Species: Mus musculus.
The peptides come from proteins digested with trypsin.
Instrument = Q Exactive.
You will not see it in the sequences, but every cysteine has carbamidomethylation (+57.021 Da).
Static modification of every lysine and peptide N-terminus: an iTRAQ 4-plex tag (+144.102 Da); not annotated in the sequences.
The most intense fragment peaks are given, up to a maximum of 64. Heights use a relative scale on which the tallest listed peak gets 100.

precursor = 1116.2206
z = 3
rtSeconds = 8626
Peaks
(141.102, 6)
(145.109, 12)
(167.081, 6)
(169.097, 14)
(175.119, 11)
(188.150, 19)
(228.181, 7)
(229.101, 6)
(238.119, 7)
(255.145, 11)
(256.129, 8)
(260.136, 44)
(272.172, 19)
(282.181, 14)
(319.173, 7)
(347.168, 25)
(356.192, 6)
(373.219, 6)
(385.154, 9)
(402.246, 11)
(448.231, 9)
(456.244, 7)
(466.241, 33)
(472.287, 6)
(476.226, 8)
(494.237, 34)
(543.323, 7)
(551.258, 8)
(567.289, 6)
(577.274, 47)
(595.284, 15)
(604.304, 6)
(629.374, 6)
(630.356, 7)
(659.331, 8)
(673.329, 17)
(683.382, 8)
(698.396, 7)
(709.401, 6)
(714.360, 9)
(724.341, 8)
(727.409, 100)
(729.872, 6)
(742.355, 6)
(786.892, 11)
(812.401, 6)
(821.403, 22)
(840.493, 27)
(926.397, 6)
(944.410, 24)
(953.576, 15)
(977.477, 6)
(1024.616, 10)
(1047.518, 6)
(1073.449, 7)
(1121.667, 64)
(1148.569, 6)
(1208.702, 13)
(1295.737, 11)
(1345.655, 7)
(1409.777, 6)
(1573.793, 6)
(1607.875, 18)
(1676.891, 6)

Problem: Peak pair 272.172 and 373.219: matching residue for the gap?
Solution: The peaks are 101.047 apart, matching threonine (T) with residue mass 101.048.

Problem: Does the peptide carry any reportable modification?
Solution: Yes, this peptide carries phosphorylation on S12.

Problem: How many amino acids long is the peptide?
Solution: 28 residues in total.

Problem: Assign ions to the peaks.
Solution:
175.119	y1
272.172	y2
373.219	y3
472.287	y4
543.323	y5
630.356	y6
727.409	y7
840.493	y8
953.576	y9
1024.616	y10
1121.667	y11
1208.702	y12
1295.737	y13
1409.777	y14
1607.875	y16
260.136	b1
347.168	b2
494.237	b3
595.284	b4
742.355	b5
944.410	b7
1073.449	b8
1345.655	b9
673.329	b9²⁺
729.872	b10²⁺
786.892	b11²⁺
255.145	y2-NH3
356.192	y3-NH3
709.401	y7-H2O
1676.891	y17-H3PO4
476.226	b3-H2O
577.274	b4-H2O
724.341	b5-H2O
926.397	b7-H2O
821.403	b12-H3PO4²⁺
977.477	b15-H3PO4²⁺
319.173	a2
466.241	a3
567.289	a4
714.360	a5
141.102	int(PA-CO)
169.097	int(PA)
238.119	int(SPA-H2O)
256.129	int(SPA)
282.181	int(PAL)
402.246	int(EK)
456.244	int(PSAVT)
604.304	int(SDEK)
629.374	int(EKLN)
145.109	intact tag

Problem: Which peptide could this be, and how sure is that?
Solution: DSFTFSDEKLNS(ph)PTNSSPALLPSAVTPR (high)

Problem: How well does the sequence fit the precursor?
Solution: Calculation gives m/z 1116.2197, hence an error of +0.8 ppm.

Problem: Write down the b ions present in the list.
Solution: b1, b2, b3, b4, b5, b7, b8, b9, b10 and b11.

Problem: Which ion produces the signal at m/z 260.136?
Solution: The peak at m/z 260.136 is the ion b1, which here means the first residue (D), charge 1+.